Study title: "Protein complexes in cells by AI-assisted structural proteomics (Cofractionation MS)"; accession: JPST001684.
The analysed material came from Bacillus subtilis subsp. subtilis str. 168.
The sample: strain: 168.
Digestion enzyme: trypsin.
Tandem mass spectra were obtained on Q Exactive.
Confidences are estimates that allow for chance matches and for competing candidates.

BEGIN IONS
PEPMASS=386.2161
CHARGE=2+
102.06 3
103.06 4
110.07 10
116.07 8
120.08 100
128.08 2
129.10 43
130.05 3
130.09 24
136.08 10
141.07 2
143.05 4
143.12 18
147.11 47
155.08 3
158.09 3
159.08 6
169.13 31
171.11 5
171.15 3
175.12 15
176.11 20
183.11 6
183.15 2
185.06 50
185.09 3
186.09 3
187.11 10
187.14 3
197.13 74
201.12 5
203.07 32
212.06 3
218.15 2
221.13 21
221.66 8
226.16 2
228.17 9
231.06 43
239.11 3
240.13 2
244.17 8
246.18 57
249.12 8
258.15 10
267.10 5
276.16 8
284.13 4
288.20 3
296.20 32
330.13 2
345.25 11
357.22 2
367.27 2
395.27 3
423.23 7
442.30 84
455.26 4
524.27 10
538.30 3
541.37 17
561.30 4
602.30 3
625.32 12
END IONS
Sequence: DDVPVVK (confident, 98%)
Mods: none
Intensity explained: 45%
Bond coverage: 5 of 6
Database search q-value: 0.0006
Source protein: Elongation factor Tu (tuf, P33166)
Protein positions: 167-173
Taxon: Bacillus subtilis
Neutral mass: 770.418 Da
Stretches of unproven order: none
What each peak is: 129.10 -> y1-H2O; 130.09 -> y1-NH3; 147.11 -> y1; 203.07 -> a2; 221.66 -> y4^2; 228.17 -> y2-H2O; 231.06 -> b2; 246.18 -> y2; 296.20 -> int(VPV); 330.13 -> b3; 345.25 -> y3; 395.27 -> int(VPVV); 442.30 -> y4; 541.37 -> y5; 625.32 -> b6